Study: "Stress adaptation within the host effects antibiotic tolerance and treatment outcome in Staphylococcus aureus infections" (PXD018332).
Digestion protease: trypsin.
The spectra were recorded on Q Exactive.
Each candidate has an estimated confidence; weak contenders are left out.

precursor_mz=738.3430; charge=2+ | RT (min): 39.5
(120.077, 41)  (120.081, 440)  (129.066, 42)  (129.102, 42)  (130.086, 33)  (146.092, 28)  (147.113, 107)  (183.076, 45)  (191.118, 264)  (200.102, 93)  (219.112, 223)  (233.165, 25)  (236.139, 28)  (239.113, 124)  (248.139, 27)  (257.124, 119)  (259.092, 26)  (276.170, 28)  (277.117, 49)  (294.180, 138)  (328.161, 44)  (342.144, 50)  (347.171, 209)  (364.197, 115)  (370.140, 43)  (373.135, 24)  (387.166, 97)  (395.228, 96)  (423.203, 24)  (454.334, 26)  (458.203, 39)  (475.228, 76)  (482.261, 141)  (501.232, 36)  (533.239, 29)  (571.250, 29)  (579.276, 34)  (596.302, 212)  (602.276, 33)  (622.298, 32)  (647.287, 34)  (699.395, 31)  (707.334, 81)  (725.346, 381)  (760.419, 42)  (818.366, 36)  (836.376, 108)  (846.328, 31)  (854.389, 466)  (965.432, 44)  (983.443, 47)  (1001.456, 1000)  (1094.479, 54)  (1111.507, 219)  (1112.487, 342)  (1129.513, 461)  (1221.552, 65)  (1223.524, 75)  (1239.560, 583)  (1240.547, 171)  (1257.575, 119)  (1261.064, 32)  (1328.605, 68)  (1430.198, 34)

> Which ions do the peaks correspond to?
147.11 = y1 +K, 294.18 = y2 +F, 395.23 = y3 +T, 482.26 = y4 +S, 596.30 = y5 +N, 725.35 = y6 +E, 854.39 = y7 +E, 1001.46 = y8 +F, 501.23 = y8^2, 1129.51 = y9 +Q, 1257.58 = y10 +Q, 1328.61 = y11 +A, 219.11 = b2 +FA, 347.17 = b3 +Q, 475.23 = b4 +Q, 622.30 = b5 +F, 129.10 = y1-H2O, 130.09 = y1-NH3, 276.17 = y2-H2O, 579.28 = y5-NH3, 707.33 = y6-H2O, 836.38 = y7-H2O, 983.44 = y8-H2O, 1111.51 = y9-H2O, 1112.49 = y9-NH3, 1239.56 = y10-H2O, 1240.55 = y10-NH3, 458.20 = b4-NH3, 191.12 = a2, 200.10 = internal-AQ, 257.12 = internal-QQ, 259.09 = internal-EE, 277.12 = internal-FE, 328.16 = internal-AQQ, 373.14 = internal-EEN, 120.08 = Imm-F

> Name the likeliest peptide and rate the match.
  FAQQFEENSTFK, 0.99

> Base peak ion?
m/z 1001.456 is y8: the last 8 residues (FEENSTFK), charge 1+.